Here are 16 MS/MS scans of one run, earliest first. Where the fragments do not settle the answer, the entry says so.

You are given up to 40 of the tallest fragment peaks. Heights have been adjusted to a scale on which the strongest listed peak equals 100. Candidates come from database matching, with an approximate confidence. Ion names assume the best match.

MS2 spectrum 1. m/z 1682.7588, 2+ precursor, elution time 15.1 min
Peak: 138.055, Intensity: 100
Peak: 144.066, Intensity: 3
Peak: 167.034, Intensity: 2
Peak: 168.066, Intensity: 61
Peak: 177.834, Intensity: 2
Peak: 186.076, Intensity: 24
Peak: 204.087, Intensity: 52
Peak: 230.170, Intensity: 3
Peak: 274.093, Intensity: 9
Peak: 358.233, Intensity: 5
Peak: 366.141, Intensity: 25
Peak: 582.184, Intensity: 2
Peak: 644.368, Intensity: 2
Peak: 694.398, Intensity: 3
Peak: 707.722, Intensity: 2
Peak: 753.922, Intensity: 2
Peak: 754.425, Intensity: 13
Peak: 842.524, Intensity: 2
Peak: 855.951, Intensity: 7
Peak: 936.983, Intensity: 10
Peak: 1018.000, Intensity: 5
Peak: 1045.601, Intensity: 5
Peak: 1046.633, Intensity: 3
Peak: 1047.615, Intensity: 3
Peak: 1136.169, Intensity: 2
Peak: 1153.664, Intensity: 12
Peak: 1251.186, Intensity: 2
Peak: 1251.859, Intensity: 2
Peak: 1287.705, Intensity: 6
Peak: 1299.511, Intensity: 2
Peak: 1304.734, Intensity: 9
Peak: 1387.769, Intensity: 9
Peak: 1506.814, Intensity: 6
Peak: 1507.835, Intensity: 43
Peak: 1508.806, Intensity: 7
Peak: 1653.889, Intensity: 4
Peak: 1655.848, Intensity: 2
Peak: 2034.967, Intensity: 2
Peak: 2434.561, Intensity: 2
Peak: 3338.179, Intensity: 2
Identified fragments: -
Best match: none found
Precursor neutral mass: 3363.503 Da

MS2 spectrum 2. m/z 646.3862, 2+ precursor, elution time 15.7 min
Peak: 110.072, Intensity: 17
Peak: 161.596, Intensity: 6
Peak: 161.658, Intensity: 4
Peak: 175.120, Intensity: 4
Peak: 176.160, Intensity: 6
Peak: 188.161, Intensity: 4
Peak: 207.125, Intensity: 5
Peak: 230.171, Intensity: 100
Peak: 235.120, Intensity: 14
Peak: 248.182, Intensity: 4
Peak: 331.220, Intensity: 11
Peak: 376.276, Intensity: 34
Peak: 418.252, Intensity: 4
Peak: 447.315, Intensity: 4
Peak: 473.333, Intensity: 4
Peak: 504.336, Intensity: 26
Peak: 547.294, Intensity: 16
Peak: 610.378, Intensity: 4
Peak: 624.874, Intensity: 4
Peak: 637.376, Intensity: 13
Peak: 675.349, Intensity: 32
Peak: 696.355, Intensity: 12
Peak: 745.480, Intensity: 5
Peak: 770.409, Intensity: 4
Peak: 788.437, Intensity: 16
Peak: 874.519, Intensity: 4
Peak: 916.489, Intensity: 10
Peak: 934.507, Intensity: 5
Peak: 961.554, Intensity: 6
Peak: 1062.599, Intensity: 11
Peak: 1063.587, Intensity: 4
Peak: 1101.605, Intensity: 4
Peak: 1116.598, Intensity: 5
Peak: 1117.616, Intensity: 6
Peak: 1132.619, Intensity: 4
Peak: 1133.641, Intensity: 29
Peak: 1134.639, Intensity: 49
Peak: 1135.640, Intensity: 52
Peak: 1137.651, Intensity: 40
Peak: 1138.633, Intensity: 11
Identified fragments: 376.28 = y1; 874.52 = y6; 961.55 = y7; 331.22 = b1; 418.25 = b2; 675.35 = b4; 916.49 = b7; 637.38 = prec-H2O++; 230.17 = cleaved tag
Best match: (+229.16)-TSQEGALK(+229.16)
Confidence: very low
Other candidates: (+229.16)-TSEQGALK(+229.16) (very low)
The order of two neighbouring residues is in doubt.
Precursor neutral mass: 1290.758 Da

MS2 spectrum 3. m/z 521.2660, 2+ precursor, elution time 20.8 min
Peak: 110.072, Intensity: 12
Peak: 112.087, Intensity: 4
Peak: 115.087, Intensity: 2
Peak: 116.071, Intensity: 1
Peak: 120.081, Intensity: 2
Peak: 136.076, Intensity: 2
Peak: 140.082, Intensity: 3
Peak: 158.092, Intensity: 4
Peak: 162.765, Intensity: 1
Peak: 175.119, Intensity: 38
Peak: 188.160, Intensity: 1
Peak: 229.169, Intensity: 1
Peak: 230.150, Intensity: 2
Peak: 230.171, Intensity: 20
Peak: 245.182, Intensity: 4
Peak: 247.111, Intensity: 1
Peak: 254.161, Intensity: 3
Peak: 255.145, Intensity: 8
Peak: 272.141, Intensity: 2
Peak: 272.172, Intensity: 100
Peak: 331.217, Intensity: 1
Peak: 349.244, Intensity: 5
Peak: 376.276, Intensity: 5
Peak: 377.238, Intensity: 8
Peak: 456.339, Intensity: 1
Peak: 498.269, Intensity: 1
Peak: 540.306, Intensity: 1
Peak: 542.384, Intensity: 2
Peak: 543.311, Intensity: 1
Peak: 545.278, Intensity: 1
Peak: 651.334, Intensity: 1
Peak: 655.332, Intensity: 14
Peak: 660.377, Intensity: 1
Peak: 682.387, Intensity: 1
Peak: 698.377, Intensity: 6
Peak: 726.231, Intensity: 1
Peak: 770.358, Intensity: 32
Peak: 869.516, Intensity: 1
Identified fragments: -
Best match: no peptide assigned
Precursor neutral mass: 1040.517 Da

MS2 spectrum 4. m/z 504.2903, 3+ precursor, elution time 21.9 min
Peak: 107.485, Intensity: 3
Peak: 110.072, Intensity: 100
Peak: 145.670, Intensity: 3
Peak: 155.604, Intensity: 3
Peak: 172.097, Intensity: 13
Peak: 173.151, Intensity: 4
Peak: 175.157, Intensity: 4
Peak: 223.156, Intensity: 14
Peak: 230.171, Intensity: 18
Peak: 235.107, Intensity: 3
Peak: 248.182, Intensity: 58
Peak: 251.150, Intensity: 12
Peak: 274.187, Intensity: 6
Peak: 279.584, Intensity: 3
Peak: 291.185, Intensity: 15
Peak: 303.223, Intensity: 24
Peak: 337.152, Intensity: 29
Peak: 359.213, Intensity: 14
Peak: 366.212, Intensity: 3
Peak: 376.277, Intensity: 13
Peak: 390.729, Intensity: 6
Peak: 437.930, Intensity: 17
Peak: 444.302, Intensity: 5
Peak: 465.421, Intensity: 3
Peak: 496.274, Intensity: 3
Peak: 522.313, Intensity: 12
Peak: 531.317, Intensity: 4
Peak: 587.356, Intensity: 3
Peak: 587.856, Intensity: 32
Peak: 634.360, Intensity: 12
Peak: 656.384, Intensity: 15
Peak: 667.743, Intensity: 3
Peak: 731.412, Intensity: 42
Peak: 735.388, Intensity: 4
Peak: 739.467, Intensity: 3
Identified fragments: -
Best match: unassigned
Precursor neutral mass: 1509.849 Da

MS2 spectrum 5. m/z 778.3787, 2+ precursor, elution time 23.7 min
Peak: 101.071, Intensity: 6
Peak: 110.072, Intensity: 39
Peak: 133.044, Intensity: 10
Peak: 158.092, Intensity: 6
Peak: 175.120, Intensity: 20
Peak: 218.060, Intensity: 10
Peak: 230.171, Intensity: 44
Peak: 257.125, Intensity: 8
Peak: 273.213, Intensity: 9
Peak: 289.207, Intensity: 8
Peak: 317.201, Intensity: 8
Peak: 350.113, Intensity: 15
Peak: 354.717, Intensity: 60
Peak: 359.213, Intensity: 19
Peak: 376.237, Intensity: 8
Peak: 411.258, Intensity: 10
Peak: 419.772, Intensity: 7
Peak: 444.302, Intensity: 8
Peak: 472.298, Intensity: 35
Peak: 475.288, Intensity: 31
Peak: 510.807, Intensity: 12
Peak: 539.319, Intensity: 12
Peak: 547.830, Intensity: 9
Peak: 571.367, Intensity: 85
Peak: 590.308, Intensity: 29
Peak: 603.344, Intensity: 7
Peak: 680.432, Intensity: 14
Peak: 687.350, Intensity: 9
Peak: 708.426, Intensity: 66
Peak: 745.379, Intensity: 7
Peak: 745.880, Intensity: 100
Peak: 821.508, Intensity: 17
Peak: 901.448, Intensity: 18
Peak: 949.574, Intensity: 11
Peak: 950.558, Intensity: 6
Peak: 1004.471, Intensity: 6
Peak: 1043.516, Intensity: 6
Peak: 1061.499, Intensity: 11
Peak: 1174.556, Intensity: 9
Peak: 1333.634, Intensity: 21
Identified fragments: -
Best match: no peptide assigned
Precursor neutral mass: 1554.743 Da

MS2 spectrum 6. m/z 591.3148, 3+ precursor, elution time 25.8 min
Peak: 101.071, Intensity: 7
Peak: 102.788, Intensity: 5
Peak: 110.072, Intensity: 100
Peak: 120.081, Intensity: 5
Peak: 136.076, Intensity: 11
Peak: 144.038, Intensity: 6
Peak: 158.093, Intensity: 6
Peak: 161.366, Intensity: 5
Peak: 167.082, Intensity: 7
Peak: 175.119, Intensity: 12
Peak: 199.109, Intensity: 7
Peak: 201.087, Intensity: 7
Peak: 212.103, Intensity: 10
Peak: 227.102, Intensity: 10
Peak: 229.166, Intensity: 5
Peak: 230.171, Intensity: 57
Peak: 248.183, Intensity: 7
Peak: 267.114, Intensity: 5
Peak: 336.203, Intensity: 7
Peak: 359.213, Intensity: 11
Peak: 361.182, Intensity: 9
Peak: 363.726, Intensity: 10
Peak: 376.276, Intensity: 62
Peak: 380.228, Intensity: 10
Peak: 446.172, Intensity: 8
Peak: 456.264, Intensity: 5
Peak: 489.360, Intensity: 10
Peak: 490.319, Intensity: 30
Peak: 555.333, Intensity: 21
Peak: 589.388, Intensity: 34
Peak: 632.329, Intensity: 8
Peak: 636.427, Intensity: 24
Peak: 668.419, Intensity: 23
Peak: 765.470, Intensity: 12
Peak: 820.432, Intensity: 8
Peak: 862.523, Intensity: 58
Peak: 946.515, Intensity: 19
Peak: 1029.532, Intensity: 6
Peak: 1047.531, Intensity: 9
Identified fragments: -
Best match: not identified
Precursor neutral mass: 1770.923 Da

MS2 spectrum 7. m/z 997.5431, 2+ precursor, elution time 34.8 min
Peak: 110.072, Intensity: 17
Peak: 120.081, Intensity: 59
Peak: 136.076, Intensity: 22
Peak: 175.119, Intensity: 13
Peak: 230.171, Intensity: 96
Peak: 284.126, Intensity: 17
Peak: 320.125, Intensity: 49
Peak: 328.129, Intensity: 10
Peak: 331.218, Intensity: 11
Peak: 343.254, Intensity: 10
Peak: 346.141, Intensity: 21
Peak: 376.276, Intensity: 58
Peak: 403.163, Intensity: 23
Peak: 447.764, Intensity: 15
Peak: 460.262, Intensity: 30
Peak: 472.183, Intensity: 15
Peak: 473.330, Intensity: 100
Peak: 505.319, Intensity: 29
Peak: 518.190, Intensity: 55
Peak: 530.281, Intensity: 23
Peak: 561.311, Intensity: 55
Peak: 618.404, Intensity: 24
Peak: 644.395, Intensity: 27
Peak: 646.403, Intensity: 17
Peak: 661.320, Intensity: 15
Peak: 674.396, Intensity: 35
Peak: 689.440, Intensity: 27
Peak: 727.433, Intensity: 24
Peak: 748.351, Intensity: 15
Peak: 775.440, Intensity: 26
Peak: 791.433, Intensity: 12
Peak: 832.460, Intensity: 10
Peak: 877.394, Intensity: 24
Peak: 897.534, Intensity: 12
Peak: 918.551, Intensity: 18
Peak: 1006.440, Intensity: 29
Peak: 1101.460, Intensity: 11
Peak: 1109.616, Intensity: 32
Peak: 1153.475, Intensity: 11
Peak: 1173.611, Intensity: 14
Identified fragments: -
Best match: no peptide assigned
Precursor neutral mass: 1993.072 Da

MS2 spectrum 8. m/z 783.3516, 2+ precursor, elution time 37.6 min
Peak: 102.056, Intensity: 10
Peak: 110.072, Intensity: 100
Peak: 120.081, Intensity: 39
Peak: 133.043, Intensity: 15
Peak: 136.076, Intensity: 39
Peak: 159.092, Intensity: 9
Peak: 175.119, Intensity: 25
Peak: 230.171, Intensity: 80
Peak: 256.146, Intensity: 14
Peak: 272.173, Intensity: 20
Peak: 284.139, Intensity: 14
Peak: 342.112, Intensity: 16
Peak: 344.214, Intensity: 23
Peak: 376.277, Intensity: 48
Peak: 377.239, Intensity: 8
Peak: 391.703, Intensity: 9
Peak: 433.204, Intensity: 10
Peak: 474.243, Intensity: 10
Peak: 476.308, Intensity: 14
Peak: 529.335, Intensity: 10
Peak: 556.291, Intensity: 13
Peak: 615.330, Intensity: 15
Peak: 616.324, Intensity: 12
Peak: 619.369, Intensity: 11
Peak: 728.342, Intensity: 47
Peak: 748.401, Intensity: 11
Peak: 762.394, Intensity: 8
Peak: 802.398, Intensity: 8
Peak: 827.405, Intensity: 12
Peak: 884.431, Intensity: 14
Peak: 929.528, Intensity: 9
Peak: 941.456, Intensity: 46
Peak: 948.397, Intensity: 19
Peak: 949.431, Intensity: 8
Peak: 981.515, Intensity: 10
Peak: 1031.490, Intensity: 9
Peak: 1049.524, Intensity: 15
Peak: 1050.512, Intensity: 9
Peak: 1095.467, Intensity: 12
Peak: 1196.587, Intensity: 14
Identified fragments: -
Best match: no peptide assigned
Precursor neutral mass: 1564.689 Da

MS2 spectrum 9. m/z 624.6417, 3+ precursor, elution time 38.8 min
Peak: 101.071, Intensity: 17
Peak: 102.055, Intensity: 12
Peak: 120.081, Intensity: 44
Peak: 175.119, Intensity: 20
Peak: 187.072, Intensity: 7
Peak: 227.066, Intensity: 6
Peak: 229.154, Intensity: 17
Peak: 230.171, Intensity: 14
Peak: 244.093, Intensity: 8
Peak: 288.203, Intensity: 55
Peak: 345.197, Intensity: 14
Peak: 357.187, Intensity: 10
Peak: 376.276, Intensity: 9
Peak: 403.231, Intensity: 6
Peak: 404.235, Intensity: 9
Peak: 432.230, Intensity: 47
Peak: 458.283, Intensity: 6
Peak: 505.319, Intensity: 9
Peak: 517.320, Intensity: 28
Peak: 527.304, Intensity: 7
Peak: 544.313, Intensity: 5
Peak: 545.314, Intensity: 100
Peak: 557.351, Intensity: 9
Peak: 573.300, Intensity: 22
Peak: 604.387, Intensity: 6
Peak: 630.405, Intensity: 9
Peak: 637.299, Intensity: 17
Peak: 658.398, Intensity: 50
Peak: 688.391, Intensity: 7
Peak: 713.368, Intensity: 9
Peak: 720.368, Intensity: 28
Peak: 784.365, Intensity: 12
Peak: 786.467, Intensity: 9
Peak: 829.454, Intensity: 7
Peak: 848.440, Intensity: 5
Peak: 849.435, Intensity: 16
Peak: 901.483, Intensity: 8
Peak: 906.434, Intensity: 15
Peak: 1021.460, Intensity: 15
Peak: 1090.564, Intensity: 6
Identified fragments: -
Best match: no confident match
Precursor neutral mass: 1870.903 Da

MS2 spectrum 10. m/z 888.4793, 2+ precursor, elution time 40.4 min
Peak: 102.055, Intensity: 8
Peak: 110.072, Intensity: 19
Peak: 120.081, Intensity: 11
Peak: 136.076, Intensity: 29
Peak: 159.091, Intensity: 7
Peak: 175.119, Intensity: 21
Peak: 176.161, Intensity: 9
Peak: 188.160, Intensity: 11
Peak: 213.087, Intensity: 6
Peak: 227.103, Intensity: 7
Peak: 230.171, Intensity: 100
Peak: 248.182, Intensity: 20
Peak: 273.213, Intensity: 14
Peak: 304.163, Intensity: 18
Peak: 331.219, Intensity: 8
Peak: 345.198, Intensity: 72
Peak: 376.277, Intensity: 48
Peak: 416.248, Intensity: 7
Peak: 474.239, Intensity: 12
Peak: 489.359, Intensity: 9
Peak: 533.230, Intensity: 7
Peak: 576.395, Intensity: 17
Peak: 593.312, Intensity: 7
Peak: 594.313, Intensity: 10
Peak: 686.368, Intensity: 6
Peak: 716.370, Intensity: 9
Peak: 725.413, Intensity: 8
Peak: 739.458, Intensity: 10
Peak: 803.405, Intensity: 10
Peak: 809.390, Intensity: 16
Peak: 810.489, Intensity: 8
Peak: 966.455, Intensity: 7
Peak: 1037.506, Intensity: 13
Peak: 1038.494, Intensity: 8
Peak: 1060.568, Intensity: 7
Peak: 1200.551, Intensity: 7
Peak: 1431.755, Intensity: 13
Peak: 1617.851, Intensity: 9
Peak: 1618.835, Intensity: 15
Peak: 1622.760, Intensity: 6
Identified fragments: 376.28 = y1; 489.36 = y2; 576.40 = y3; 1431.76 = y10; 716.37 = y10++; 345.20 = b1; 474.24 = b2; 1200.55 = b8; 102.06 = E immonium; 110.07 = H immonium; 230.17 = cleaved tag
Best match: (+229.16)-DETLC(+57.02)HQSSLK(+229.16)
Confidence: low
Precursor neutral mass: 1774.944 Da

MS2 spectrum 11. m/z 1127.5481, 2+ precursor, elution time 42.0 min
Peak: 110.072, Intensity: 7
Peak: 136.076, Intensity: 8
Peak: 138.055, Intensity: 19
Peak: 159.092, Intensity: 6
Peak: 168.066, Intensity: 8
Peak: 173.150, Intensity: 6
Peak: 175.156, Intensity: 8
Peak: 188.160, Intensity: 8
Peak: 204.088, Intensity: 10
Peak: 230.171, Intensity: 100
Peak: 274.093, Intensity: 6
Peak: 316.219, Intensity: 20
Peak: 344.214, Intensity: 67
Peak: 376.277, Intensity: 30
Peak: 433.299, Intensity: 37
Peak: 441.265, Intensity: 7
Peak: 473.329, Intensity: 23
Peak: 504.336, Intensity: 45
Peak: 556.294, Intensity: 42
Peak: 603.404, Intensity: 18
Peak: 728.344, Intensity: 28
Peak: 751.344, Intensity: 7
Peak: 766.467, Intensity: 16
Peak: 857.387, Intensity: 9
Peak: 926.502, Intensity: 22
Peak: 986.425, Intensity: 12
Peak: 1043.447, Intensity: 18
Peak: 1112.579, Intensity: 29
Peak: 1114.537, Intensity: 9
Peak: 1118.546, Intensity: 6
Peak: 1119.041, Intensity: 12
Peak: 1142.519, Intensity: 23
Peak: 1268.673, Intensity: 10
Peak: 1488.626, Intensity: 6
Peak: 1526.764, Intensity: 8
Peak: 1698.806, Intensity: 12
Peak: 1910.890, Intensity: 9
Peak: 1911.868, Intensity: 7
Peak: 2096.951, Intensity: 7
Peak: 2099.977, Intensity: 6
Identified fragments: -
Best match: unknown
Precursor neutral mass: 2253.082 Da

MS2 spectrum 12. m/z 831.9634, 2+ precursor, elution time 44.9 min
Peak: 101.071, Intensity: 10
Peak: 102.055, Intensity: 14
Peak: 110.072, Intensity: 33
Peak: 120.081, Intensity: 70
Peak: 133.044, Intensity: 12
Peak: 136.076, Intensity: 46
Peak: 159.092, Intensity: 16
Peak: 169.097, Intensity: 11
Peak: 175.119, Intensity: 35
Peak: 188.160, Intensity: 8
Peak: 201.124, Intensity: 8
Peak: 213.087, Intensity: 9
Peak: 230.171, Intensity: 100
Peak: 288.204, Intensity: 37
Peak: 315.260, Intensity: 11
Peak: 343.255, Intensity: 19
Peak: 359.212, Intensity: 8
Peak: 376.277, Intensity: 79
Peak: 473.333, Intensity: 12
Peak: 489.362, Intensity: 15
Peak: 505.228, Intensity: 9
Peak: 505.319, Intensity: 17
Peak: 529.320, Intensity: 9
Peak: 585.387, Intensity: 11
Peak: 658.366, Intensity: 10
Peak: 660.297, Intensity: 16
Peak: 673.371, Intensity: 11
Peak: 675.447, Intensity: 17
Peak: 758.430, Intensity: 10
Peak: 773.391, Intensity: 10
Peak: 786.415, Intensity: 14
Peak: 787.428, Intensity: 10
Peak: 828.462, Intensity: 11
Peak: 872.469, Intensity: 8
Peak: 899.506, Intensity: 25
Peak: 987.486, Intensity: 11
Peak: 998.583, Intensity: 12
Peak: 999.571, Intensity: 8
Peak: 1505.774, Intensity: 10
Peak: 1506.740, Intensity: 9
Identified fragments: -
Best match: unassigned
Precursor neutral mass: 1661.912 Da

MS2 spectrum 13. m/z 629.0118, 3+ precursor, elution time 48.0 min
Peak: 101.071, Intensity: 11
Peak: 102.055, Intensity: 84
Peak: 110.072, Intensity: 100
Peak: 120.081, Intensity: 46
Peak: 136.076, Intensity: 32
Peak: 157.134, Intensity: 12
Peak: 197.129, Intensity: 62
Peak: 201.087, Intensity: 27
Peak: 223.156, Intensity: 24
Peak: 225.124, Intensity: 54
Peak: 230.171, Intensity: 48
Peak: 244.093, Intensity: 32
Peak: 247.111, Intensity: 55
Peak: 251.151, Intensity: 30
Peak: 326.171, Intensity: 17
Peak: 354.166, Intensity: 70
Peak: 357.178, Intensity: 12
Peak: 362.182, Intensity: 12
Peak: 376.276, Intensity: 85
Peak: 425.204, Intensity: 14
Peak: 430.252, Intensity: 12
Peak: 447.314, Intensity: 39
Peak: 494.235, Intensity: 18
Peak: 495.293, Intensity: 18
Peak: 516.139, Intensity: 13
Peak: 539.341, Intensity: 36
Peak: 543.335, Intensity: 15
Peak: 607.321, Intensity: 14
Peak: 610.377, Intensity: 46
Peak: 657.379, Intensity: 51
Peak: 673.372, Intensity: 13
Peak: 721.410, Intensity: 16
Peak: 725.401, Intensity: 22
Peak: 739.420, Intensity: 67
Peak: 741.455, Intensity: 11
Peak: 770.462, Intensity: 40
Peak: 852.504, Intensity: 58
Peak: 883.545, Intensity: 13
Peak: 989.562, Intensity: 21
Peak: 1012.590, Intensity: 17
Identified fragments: -
Best match: none found
Precursor neutral mass: 1884.014 Da

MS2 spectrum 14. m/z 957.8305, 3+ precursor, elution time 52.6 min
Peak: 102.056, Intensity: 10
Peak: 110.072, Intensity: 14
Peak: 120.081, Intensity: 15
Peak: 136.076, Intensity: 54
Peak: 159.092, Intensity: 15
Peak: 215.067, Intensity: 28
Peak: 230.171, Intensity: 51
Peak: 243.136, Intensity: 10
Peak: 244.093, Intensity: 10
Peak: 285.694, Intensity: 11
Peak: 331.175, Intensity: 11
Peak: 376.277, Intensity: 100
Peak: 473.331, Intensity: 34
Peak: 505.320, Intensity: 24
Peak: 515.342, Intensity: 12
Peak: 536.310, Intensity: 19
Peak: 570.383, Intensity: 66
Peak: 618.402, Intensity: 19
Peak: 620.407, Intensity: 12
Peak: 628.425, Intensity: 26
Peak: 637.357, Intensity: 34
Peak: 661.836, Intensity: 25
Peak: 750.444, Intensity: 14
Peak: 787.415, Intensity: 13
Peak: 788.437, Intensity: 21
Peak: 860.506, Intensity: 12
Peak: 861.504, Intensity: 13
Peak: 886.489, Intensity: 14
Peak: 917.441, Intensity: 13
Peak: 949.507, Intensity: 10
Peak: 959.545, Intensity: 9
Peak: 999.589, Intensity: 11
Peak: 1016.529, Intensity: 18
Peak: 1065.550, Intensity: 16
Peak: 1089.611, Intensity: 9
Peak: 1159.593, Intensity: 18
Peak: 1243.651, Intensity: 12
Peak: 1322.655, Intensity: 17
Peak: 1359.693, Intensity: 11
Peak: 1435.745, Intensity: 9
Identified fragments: -
Best match: none found
Precursor neutral mass: 2870.470 Da

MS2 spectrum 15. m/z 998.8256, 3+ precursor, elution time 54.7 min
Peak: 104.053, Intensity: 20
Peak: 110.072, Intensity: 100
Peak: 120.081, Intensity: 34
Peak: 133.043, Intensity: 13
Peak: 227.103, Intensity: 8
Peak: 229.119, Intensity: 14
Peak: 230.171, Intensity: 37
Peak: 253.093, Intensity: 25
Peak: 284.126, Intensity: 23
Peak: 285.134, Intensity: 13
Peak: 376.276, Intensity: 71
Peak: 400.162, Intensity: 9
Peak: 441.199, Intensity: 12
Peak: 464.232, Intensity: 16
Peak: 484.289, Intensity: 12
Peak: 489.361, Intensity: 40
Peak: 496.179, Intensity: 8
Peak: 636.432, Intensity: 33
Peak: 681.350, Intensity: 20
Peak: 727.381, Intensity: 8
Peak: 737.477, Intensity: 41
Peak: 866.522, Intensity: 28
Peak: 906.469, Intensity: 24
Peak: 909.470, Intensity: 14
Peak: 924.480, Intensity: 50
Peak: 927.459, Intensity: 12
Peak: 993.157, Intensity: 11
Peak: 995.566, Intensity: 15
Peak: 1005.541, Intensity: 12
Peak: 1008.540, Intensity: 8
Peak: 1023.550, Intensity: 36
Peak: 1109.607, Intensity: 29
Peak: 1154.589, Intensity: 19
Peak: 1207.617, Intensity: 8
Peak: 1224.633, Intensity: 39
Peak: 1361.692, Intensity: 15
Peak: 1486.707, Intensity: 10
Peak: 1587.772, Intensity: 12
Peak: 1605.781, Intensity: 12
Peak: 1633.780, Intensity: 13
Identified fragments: -
Best match: not identified
Precursor neutral mass: 2993.455 Da

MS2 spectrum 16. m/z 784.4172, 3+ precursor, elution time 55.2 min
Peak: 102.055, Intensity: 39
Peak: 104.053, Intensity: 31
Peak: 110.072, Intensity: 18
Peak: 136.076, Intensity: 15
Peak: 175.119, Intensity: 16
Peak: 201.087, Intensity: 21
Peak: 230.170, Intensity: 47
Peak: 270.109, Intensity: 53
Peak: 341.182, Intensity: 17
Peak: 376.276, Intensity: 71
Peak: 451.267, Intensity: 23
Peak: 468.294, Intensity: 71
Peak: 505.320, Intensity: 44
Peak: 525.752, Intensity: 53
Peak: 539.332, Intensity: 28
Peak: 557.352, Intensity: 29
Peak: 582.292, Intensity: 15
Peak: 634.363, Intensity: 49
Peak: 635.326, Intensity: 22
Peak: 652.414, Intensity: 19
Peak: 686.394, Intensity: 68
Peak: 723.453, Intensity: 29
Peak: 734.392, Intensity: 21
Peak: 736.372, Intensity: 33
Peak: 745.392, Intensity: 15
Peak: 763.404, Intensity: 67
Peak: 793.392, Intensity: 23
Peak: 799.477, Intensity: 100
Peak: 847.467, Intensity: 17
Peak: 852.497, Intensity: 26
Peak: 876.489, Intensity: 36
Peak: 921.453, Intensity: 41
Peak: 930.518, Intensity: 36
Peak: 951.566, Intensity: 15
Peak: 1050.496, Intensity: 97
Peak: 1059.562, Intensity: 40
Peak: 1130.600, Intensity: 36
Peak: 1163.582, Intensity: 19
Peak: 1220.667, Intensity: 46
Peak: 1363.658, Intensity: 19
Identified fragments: -
Best match: unidentified
Precursor neutral mass: 2350.230 Da

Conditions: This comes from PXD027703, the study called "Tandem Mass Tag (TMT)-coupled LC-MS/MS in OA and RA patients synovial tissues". The sample was sourced from Homo sapiens. Recorded for this sample: run type: fraction series; material: synovial tissue; mixed groups: rheumatoid arthritis pools and osteoarthritis pools; extract: high pH reversed-phase peptide fraction. The peptides come from proteins digested with trypsin. Instrument: Q Exactive; fragmentation: HCD.